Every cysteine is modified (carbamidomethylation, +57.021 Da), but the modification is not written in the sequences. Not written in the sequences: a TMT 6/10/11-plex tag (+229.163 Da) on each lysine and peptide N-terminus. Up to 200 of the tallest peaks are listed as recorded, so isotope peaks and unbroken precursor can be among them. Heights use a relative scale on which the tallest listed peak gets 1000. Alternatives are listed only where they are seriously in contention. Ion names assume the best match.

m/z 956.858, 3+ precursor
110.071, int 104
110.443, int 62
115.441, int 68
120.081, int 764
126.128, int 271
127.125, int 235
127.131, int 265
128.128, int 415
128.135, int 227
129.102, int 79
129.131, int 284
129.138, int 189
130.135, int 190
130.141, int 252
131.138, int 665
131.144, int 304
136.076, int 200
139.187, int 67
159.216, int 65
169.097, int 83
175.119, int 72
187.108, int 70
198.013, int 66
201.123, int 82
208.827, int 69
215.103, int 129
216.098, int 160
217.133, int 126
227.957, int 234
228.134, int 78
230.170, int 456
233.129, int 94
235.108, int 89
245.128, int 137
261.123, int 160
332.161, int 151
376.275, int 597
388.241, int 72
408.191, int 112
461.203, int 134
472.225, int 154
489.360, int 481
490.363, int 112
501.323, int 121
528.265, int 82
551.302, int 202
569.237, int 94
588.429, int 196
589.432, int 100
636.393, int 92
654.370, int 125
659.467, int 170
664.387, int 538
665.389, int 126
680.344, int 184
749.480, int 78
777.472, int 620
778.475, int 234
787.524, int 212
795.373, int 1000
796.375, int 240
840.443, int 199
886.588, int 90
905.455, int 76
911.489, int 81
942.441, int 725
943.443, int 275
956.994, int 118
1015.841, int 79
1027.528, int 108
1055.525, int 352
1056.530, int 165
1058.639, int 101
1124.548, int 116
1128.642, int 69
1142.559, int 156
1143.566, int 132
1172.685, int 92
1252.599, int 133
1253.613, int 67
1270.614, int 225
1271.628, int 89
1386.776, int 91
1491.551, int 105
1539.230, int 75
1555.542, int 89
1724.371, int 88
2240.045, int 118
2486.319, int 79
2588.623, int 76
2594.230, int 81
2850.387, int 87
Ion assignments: 120.081 imm F, 126.128 reporter, 127.125 reporter, 127.131 reporter, 128.128 reporter, 128.135 reporter, 129.131 reporter, 129.138 reporter, 130.135 reporter, 130.141 reporter, 131.138 reporter, 131.144 reporter, 136.076 imm Y, 187.108 int VD-CO, 201.123 int LS, 215.103 int VD, 216.098 int SQ, 228.134 int VQ, 230.170 whole tag, 235.108 int AY, 376.275 y_1, 388.241 b_2, 489.360 y_2, 490.363 y_2 13C, 551.302 b_3, 588.429 y_3, 589.432 y_3 13C, 659.467 y_4, 680.344 b_4, 787.524 y_5, 795.373 b_5, 796.375 b_5 13C, 886.588 y_6, 942.441 b_6, 943.443 b_6 13C, 1027.528 a_7, 1055.525 b_7, 1056.530 b_7 13C, 1058.639 y_8, 1124.548 b_8-H2O, 1142.559 b_8, 1143.566 b_8 13C, 1172.685 y_9, 1252.599 b_9-H2O, 1270.614 b_9, 1271.628 b_9 13C, 1386.776 y_11
Call: SAYEDFLSQLVDVNGDVQAVLK (0.90)
Mods: only the fixed ones
Matched intensity: 68%
Cleavages seen: 17 of 21
Precursor neutral mass: 2867.552 Da
Order not shown by the fragments: S1-A2, L10-V11, D12-V13, G15-D16

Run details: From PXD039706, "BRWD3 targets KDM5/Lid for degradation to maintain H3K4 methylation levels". This sample is of Drosophila melanogaster origin. Sample details: material: embryos; time: 18-24 h after egg laying; extract: anti-HA immunoprecipitation; mixed conditions: BRWD3-HA IP and Oregon-R control IP, 3 replicates each. The peptides result from digestion with trypsin. Data were collected with HCD fragmentation on Orbitrap Fusion.